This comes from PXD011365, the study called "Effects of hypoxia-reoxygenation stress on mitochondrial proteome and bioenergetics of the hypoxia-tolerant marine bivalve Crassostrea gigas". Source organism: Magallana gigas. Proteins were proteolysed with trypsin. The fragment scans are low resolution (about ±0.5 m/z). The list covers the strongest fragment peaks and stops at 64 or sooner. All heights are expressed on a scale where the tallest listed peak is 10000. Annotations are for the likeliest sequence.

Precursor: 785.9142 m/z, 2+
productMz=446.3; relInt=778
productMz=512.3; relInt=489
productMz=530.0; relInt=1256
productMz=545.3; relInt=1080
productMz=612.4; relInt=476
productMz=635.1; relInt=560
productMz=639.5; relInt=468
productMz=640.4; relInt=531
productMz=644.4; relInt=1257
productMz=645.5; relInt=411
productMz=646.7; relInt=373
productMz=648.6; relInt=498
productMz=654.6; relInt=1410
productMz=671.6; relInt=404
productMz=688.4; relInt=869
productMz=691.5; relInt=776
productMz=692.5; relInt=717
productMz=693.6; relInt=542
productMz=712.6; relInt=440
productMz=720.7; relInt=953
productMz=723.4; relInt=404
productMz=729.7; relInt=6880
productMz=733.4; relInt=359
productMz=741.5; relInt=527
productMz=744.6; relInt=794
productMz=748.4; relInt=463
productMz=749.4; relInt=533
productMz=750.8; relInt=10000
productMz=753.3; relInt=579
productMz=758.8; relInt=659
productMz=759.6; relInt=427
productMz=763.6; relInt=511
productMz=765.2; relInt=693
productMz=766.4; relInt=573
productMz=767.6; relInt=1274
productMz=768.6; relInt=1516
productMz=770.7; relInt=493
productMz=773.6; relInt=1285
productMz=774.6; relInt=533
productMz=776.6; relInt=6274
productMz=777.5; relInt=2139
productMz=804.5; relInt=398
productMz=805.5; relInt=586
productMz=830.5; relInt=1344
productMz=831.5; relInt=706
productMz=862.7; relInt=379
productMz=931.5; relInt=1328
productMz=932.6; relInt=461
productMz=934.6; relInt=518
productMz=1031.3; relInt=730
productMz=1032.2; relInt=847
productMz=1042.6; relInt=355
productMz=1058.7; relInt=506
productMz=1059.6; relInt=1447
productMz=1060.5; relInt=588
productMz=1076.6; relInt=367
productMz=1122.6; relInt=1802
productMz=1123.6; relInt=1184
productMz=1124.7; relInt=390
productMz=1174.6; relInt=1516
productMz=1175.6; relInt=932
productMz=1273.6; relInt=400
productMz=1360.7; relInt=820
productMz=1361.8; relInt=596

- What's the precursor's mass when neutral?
  Applying (m/z − 1.00728) × 2 yields 1569.814 Da.

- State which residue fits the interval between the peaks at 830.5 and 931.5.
  The spacing comes out at 101.0. That corresponds to threonine (T), residue mass 101.0.

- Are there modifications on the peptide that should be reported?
  Negative.

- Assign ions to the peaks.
  y5 = 446.3, b5 = 512.3, y6 = 545.3, a6 = 612.4, b6 = 640.4, y7 = 644.4, y7 13C = 645.5, b7-H2O = 723.4, y14 2+ = 729.7, b7 = 741.5, parent-H2O 2+ = 776.6, y8 = 830.5, y8 13C = 831.5, y9 = 931.5, y9 13C = 932.6, y10-NH3 = 1042.6, y10 = 1059.6, y10 13C = 1060.5, y11 = 1174.6, y11 13C = 1175.6, y12 = 1273.6, y13 = 1360.7, y13 13C = 1361.8

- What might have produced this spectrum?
  * IPSVDQTWVVNGAGK: near certain, 99%

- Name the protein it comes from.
  P/Homo B domain-containing protein (A0A8W8J7F3), residues 479 to 493 (other genes whose proteins hold it: 1).